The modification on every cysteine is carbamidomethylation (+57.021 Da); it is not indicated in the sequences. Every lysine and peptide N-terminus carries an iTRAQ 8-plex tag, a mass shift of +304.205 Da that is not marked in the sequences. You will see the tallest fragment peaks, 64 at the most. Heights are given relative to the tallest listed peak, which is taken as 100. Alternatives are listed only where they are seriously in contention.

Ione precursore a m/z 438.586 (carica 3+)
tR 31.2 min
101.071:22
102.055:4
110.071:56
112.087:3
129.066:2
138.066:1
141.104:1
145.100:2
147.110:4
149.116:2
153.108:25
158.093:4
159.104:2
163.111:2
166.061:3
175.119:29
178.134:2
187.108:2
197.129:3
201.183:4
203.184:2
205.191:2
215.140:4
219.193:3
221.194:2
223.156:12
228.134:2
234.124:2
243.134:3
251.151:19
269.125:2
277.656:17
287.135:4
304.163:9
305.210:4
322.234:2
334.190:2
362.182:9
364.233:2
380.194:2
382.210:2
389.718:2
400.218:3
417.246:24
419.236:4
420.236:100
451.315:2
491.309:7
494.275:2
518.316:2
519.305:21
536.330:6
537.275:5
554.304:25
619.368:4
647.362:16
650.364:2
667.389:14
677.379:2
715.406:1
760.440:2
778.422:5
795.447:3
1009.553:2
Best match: DVQLHLER
Chance of being right: 99%
Modified residues: only the fixed ones
Monoisotopic mass: 1312.7406 Da
Intensity explained: 82%
Backbone bonds with an ion: 7 of 7
Source protein: Transcription initiation factor TFIID subunit 12 (TAF12, A0A8C2NC12)
Position in protein: 167-174
Peak annotations:
101.071:22 imm(Q)
102.055:4 imm(E)
110.071:56 imm(H)
112.087:3 imm(R-NH3)
129.066:2 none
138.066:1 none
141.104:1 none
145.100:2 none
147.110:4 none
149.116:2 none
153.108:25 none
158.093:4 y_1-NH3+
159.104:2 none
163.111:2 none
166.061:3 none
175.119:29 y_1+
178.134:2 none
187.108:2 none
197.129:3 none
201.183:4 none
203.184:2 none
205.191:2 none
215.140:4 int. LE-CO
219.193:3 none
221.194:2 none
223.156:12 int. LH-CO
228.134:2 int. VQ
234.124:2 none
243.134:3 int. LE
251.151:19 int. LH
269.125:2 none
277.656:17 y_4++
287.135:4 y_2-NH3+
304.163:9 y_2+
305.210:4 intact tag
322.234:2 none
334.190:2 none
362.182:9 int. HLE-H2O
364.233:2 int. LHL
380.194:2 int. HLE
382.210:2 none
389.718:2 y_6-NH3++
400.218:3 y_3-NH3+
417.246:24 y_3+
419.236:4 none
420.236:100 b_1+
451.315:2 none
491.309:7 a_2+
494.275:2 none
518.316:2 none
519.305:21 b_2+
536.330:6 none
537.275:5 y_4-NH3+
554.304:25 y_4+
619.368:4 a_3+
647.362:16 b_3+
650.364:2 y_5-NH3+
667.389:14 y_5+
677.379:2 none
715.406:1 none
760.440:2 none
778.422:5 y_6-NH3+
795.447:3 y_6+
1009.553:2 none

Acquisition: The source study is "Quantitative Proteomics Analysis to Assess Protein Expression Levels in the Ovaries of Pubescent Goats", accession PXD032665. Organism(s): Capra hircus. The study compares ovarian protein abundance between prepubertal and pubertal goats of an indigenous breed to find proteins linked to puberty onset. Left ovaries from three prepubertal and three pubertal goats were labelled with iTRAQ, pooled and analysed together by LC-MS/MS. The sample: strain: Anhui white goat; material: ovary; itraq mix: prepubertal and pubertal ovaries. Cleaved with trypsin. Acquired on Q Exactive HF.